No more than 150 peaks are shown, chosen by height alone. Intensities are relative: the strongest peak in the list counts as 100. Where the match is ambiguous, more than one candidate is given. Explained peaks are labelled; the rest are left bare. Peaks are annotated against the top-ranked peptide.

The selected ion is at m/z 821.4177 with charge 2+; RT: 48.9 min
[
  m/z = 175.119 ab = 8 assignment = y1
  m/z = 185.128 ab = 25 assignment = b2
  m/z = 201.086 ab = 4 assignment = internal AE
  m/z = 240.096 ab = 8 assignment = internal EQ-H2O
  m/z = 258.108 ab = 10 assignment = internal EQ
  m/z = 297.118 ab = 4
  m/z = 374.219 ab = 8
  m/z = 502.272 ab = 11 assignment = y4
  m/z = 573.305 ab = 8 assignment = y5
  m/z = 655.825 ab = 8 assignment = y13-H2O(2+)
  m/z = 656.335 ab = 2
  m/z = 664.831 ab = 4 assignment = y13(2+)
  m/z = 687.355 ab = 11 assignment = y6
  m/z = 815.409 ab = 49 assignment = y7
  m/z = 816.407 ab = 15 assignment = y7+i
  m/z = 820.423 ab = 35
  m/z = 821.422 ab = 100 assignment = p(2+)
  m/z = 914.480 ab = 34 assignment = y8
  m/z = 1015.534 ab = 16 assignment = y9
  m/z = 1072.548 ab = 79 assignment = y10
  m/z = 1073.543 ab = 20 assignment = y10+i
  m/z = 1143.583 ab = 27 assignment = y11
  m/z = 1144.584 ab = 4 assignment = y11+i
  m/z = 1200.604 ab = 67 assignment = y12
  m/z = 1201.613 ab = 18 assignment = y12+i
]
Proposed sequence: LAEQGAGTVQNAQQAR
Match confidence: 0.99
Theoretical neutral mass: 1640.8230 Da
Bond coverage: 12 of 15
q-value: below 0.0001
Source protein: Multidrug efflux MFS membrane fusion protein (PP_1272, Q88NE0)
Protein's organism: Pseudomonas putida
Residues whose order the peaks leave open: L1-A2, Q13-A15

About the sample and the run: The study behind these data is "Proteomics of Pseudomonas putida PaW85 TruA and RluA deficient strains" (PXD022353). organism=Pseudomonas putida KT2440. The digesting enzyme was trypsin. The instrument in this experiment was LTQ Orbitrap XL.